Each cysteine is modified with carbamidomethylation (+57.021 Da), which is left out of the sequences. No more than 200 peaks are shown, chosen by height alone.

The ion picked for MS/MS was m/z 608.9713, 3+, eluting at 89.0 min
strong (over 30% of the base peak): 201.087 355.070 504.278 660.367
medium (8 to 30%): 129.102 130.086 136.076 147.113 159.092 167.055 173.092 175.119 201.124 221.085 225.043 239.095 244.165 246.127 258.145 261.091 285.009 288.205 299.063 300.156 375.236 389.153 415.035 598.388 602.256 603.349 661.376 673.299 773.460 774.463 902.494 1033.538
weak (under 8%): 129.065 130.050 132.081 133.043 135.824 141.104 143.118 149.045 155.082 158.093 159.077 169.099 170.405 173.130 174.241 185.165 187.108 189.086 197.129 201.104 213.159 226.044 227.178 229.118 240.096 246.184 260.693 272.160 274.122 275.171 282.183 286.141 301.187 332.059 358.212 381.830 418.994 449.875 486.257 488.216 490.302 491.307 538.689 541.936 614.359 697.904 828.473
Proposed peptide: LSTIDMMMEIGVESLR
Confidence in the match: 0.99
Modifications: none | Matched intensity: 36% | Bonds covered: 10 of 15 | Observed mass: 1823.892 Da | Residues whose order the peaks leave open: L1-S2, T3-M7
Annotated peaks: y(1)-NH3 at 158.09 | a(2) at 173.13 | y(1) at 175.12 | b(2) at 201.12 | internal-GVE at 286.14 | y(2) at 288.21 | internal-EIG at 300.16 | y(3)-NH3 at 358.21 | y(3) at 375.24 | y(4) at 504.28 | y(5) at 603.35 | y(6) at 660.37 | y(6) M+1 at 661.38 | y(7) at 773.46 | y(7) M+1 at 774.46 | y(8) at 902.49 | y(9) at 1033.54

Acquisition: Enzyme: trypsin. Fragmentation used: HCD.